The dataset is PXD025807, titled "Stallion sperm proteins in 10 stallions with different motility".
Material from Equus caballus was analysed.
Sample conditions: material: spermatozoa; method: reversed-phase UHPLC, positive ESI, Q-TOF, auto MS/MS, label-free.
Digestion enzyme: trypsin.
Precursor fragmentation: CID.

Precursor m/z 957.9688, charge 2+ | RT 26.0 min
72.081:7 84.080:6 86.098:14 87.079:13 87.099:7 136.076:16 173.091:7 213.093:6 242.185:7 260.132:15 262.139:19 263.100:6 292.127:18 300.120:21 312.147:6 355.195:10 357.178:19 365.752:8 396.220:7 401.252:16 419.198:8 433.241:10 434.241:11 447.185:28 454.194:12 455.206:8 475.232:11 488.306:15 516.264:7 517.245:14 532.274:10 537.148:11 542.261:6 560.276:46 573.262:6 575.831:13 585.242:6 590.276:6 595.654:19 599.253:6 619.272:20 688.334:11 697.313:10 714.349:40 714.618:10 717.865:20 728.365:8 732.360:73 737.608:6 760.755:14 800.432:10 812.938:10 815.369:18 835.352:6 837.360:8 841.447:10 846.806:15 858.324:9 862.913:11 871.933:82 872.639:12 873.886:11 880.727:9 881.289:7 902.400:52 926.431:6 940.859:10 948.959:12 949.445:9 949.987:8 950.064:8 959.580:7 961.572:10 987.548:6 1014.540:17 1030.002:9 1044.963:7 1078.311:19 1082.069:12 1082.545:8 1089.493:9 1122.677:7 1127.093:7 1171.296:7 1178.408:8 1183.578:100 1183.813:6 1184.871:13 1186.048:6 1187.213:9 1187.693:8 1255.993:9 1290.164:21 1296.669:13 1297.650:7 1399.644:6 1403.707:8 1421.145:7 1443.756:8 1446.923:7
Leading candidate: ATPSDFLPAISTMASSYR
ID confidence: 90%
Chemical formula: C84H131N21O28S; Monoisotopic mass: 1913.9193 Da; Intensity explained: 43%; Bonds covered: 8 of 17; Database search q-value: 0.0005; Source protein: Tektin (TEKT3, F6SM34); Taxon: Equus caballus; Measured neutral mass: 1913.923 Da
Peaks accounted for: 1183.578 y11; 871.933 y16^2; 732.360 b7; 902.400 y8; 560.276 internal PSDFL; 714.349 b7-H2O; 300.120 internal PSD; 619.272 b6; 357.178 b4; 815.369 y7; 136.076 immonium Y; 86.098 immonium L/I; 1296.669 y12; 454.194 b5-H2O; 948.959 prec-H2O^2; 862.913 y16-H2O^2; 949.445 prec-NH3^2; 1082.545 b11-H2O; 1443.756 y13; 1403.707 b14; 173.091 b2